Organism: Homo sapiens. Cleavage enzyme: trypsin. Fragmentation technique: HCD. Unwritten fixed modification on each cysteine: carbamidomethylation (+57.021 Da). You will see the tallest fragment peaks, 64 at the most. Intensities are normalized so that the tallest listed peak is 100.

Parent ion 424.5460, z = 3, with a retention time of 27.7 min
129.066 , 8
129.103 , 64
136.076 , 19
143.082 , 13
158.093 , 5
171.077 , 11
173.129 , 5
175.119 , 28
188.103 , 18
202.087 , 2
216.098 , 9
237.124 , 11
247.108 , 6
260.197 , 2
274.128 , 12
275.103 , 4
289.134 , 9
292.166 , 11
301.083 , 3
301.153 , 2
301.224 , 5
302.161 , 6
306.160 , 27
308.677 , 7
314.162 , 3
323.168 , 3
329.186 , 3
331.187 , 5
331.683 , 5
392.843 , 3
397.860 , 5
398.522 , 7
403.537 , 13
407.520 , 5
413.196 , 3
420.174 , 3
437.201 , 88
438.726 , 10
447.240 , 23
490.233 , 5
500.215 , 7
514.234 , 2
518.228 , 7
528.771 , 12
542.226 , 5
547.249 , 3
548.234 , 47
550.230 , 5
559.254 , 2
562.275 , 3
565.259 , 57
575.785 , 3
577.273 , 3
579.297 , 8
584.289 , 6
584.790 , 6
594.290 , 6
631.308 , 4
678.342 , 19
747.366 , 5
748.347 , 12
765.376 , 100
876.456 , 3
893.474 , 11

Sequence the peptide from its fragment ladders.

The precursor m/z of 424.5460 at charge 3+ translates to a neutral mass of 1270.616 Da.

Reading the y ions from the C-terminus, with water plus a proton (19.018) as the start:
y1 175.119: +156.101 = R
y2 306.160: +131.041 = M
y3 437.201: +131.041 = M
y4 565.259: +128.058 = Q
y5 678.342: +113.083 = L/I
y6 765.376: +87.034 = S
y7 893.474: +128.098 = K
MH+ minus the last y ion: 378.15 = a gap of unknown composition

For the b series, read from the N-terminus and start from a proton (1.007):
b2 216.098: +215.091 = a gap consistent with N + T, or Q + S
b(n) 594.290: +378.192 = a gap of unknown composition

Given the precursor mass, the b ion at 216.098 and the y ion at 893.474 break bonds that are 163.06 apart: Y

From these steps alone: <gap 215.091>YKSLQMMR. L stands for leucine or isoleucine, which have the same mass.

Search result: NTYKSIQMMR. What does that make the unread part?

Gap 215.091 -> NT (215.091)
The whole peptide comes to 1270.616 Da, against 1270.616 measured.

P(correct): 0.99
Interpreted peaks:
m/z 136.076: immonium Y
m/z 158.093: y1-NH3
m/z 175.119: y1
m/z 188.103: a2
m/z 216.098: b2
m/z 289.134: y2-NH3
m/z 292.166: int YK
m/z 306.160: y2
m/z 420.174: y3-NH3
m/z 437.201: y3
m/z 438.726: y7-NH3²⁺
m/z 447.240: y7²⁺
m/z 490.233: b4-NH3
m/z 528.771: y8²⁺
m/z 547.249: y4-H2O
m/z 548.234: y4-NH3
m/z 565.259: y4
m/z 579.297: y9²⁺
m/z 594.290: b5
m/z 678.342: y5
m/z 747.366: y6-H2O
m/z 748.347: y6-NH3
m/z 765.376: y6
m/z 893.474: y7